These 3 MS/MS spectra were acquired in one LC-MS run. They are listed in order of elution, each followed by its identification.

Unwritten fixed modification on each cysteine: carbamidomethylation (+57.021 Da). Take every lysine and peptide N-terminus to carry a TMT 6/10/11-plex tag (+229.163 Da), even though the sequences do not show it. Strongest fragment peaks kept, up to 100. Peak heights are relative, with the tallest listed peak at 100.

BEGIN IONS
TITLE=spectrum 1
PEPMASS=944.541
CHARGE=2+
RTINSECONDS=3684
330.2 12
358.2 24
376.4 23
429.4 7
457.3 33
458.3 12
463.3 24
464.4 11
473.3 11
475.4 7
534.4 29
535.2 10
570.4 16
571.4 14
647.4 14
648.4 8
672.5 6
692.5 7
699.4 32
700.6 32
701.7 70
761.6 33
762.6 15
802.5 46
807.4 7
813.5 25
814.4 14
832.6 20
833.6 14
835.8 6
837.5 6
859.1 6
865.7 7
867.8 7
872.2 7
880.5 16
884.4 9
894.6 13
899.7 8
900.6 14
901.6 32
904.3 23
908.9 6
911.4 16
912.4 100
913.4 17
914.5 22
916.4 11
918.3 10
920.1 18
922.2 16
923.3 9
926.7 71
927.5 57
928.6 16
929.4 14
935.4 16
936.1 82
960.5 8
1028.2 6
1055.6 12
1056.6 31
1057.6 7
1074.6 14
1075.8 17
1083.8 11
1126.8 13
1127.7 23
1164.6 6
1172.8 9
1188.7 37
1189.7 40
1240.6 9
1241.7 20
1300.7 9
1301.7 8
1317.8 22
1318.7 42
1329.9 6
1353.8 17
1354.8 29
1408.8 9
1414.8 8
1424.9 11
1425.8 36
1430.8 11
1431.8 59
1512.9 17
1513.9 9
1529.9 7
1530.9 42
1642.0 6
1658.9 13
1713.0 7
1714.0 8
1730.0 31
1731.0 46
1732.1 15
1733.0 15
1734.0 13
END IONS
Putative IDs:
* QVLENNQANLASK isolated at M+1, high, 98%
Chemical formula: C75[13C]8H141N21[15N]2O26; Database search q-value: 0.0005; Order taken from the database: none
Assigned peaks:
| m/z | ion |
|---|---|
| 330.2 | a1 |
| 358.2 | b1 |
| 376.4 | y1 |
| 429.4 | a2 |
| 457.3 | b2 |
| 458.3 | b2 M+1 |
| 463.3 | y2 |
| 534.4 | y3 |
| 535.2 | y3 M+1 |
| 570.4 | b3 |
| 647.4 | y4 |
| 648.4 | y4 M+1 |
| 699.4 | b4 |
| 761.6 | y5 |
| 762.6 | y5 M+1 |
| 813.5 | b5 |
| 814.4 | b5 M+1 |
| 832.6 | y6 |
| 833.6 | y6 M+1 |
| 960.5 | y7 |
| 1055.6 | b7 |
| 1074.6 | y8 |
| 1126.8 | b8 |
| 1188.7 | y9 |
| 1240.6 | b9 |
| 1300.7 | y10-NH3 |
| 1301.7 | y10-NH3 M+1 |
| 1317.8 | y10 |
| 1353.8 | b10 |
| 1424.9 | b11 |
| 1430.8 | y11 |
| 1512.9 | y12-NH3 |
| 1513.9 | y12-NH3 M+1 |
| 1529.9 | y12 |

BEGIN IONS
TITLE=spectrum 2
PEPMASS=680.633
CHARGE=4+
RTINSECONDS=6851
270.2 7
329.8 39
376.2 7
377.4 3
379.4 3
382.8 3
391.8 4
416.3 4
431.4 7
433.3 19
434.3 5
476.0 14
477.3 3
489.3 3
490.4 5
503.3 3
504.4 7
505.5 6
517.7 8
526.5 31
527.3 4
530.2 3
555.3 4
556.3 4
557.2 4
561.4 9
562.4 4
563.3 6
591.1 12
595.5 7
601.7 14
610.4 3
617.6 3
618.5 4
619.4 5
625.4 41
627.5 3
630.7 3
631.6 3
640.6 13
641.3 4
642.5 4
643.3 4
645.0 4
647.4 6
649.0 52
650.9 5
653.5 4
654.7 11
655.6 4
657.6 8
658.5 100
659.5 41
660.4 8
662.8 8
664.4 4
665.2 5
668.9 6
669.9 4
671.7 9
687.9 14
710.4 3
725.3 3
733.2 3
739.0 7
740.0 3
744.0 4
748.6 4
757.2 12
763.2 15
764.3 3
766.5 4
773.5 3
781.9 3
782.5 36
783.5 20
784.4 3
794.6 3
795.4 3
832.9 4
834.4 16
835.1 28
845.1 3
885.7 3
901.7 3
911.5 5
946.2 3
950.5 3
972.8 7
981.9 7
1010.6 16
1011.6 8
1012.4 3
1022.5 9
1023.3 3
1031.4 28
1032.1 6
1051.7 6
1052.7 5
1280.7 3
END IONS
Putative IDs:
* SVPPATPATPTSPATVDAAVPGAGK isolated at M+1, high, 99%
Chemical formula: C115[13C]8H202N28[15N]2O38; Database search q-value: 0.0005; Order taken from the database: S1-P4, A5-T6, P7-A8, P10-T11, S12-V20
Assigned peaks:
| m/z | ion |
|---|---|
| 329.8 | y5^2 |
| 376.2 | y1 |
| 433.3 | y2 |
| 434.3 | y2 M+1 |
| 476.0 | b8^2 |
| 504.4 | y3 |
| 526.5 | b9^2 |
| 561.4 | y4 |
| 562.4 | y4 M+1 |
| 610.4 | b4 |
| 625.4 | b11^2 |
| 658.5 | y5 |
| 659.5 | y5 M+1 |
| 782.5 | b6 |
| 783.5 | b6 M+1 |
| 834.4 | y16^2 |
| 950.5 | b8 |
| 1010.6 | y20-H2O^2 |
| 1031.4 | b20^2 |
| 1051.7 | b9 |
| 1052.7 | b9 M+1 |

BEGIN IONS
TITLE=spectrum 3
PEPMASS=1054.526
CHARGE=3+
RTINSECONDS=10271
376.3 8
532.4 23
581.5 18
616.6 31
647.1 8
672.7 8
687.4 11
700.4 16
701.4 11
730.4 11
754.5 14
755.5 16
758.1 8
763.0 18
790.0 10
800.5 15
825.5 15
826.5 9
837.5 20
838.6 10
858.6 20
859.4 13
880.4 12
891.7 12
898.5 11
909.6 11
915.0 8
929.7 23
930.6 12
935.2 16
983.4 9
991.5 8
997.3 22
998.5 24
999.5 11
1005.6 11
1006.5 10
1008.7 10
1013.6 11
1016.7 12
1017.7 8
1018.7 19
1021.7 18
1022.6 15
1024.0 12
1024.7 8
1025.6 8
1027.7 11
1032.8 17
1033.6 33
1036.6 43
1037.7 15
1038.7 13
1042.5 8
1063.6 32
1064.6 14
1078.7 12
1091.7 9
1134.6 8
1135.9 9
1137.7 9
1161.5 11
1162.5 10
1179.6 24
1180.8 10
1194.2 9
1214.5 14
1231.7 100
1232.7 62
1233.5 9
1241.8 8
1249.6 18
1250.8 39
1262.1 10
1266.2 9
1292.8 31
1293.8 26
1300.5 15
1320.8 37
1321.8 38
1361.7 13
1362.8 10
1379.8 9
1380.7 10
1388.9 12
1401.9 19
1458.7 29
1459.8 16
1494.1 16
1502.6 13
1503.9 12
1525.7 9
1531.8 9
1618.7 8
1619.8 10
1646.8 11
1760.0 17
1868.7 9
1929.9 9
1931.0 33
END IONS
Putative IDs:
* EVGATIESYISYCGGLPAPEHSNNPLR isolated at M+1, high, 99%
Chemical formula: C135[13C]4H215N36[15N]O45S; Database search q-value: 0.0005; Order taken from the database: E1-T5, C13-G14, G15-L16, P19-E20, S22-N24, P25-L26
Assigned peaks:
| m/z | ion |
|---|---|
| 532.4 | y9^2 |
| 616.6 | y11^2 |
| 647.1 | b10^2 |
| 687.4 | b5 |
| 700.4 | y6 |
| 800.5 | b6 |
| 837.5 | y7 |
| 838.6 | y7 M+1 |
| 891.7 | y16^2 |
| 929.7 | b7 |
| 930.6 | b7 M+1 |
| 935.2 | y17^2 or y26^3 |
| 991.5 | y18^2 |
| 1016.7 | b8 |
| 1017.7 | b8 M+1 |
| 1063.6 | y9 |
| 1064.6 | y9 M+1 |
| 1134.6 | y10 |
| 1179.6 | b9 |
| 1180.8 | b9 M+1 |
| 1231.7 | y11 |
| 1232.7 | y11 M+1 |
| 1292.8 | b10 |
| 1293.8 | b10 M+1 |
| 1361.7 | b11-H2O |
| 1362.8 | b11-H2O M+1 |
| 1379.8 | b11 |
| 1388.9 | b24^2 |
| 1401.9 | y13 or y26^2 |
| 1494.1 | b26^2 |
| 1618.7 | y15 |
| 1619.8 | y15 M+1 |
| 1760.0 | b14 |

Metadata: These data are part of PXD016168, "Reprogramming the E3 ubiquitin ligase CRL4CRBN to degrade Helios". Taxon: Homo sapiens. Sample details: run type: fraction series; strain: Jurkat; material: cells; health: T-cell acute lymphoblastic leukemia cell line; time: 4 hours; tmt channels: vehicle (DMSO) x3, ALV1 1 µM, ALV2 1 µM; fraction: 24. enzyme=trypsin. Instrument: Orbitrap Fusion Lumos, CID. The fragment scans are low resolution (about ±0.5 m/z).